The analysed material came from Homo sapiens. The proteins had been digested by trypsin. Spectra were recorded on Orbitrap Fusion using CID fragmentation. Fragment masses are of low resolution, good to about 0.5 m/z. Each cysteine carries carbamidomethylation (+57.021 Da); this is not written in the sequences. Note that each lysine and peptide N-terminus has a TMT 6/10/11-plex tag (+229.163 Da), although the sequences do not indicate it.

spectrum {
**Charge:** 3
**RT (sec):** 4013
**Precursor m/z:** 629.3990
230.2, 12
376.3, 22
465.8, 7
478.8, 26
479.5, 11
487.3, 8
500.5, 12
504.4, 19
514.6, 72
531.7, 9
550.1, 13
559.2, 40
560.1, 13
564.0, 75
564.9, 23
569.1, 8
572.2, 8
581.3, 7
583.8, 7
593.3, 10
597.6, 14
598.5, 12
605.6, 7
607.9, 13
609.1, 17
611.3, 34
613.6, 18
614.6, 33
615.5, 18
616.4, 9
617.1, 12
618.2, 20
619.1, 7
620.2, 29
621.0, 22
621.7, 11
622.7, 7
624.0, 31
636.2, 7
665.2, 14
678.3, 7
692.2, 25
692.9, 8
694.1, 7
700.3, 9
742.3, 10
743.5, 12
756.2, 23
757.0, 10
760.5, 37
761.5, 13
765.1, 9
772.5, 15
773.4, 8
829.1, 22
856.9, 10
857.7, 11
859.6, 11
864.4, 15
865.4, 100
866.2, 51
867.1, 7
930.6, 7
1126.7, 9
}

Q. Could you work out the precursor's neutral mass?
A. The neutral mass is 1885.175 Da, from (m/z − 1.00728) × 3.

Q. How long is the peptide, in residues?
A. It contains 10 residues.

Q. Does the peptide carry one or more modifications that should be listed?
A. None.

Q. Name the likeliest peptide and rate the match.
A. LKQQAVQQQK (prob. 0.99)

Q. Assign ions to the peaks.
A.
y1: 376.3
y6 2+: 465.8
b4 2+: 478.8
y2-NH3: 487.3
y2: 504.4
b5 2+: 514.6
b6 2+: 564.0
y3-H2O: 614.6
b8 2+: 692.2
y4-NH3: 743.5
b9 2+: 756.2
y4: 760.5
y4 M+1: 761.5
y9 2+: 772.5
y5: 859.6
y6: 930.6
b6: 1126.7

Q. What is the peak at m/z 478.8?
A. The peak at m/z 478.8 is assigned to b4 2+, which represents the first 4 residues (LKQQ), charge 2+.